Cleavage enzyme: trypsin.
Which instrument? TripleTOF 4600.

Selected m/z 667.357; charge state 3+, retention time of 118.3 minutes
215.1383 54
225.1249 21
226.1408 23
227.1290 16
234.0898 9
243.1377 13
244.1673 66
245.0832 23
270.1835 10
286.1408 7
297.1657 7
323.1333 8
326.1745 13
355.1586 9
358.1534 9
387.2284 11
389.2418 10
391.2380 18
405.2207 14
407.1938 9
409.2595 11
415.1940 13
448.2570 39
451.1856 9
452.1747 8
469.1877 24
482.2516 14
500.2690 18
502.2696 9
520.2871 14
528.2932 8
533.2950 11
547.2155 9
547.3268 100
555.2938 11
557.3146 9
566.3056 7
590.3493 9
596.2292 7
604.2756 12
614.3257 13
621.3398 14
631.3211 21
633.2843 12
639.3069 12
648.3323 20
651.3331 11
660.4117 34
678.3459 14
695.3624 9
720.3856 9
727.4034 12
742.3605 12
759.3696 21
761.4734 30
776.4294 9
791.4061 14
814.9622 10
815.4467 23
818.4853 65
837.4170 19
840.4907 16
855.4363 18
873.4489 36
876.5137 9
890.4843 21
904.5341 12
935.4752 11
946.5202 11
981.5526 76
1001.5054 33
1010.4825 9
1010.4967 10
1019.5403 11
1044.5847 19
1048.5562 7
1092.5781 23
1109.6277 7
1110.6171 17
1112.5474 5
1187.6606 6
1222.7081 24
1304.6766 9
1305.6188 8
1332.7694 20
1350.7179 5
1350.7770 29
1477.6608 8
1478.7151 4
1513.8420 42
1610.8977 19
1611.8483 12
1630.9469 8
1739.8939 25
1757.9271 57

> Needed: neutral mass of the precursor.
1999.049 Da, which is the difference m/z − 1.00728 multiplied by 3.

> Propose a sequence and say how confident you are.
ELEDYKLQYGTIVGFPK
How sure: 0.99

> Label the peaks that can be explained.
{"215.1383": "a2+", "225.1249": "b2-H2O+", "243.1377": "b2+", "244.1673": "y2+", "270.1835": "internal IVG", "391.2380": "y3+", "407.1938": "internal DYK", "448.2570": "y4+", "469.1877": "b4-H2O+", "547.3268": "y5+", "555.2938": "y10++", "660.4117": "y6+", "761.4734": "y7+", "818.4853": "y8+", "873.4489": "b7-H2O+", "981.5526": "y9+", "1001.5054": "b8-H2O+", "1092.5781": "y10-NH3+", "1109.6277": "y10+", "1222.7081": "y11+", "1332.7694": "y12-H2O+", "1350.7770": "y12+", "1513.8420": "y13+", "1610.8977": "y14-H2O+", "1611.8483": "y14-NH3+", "1739.8939": "y15-H2O+", "1757.9271": "y15+"}

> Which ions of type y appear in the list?
y2, y3, y4, y5, y6, y7, y8, y9, y10, y11, y12, y13 and y15.

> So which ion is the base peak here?
At m/z 547.3268: y5+, corresponding to the last 5 residues (VGFPK), charge 1+.

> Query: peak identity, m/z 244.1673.
The peak at m/z 244.1673 is y2+: the last 2 residues (PK), charge 1+.

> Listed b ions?
b2.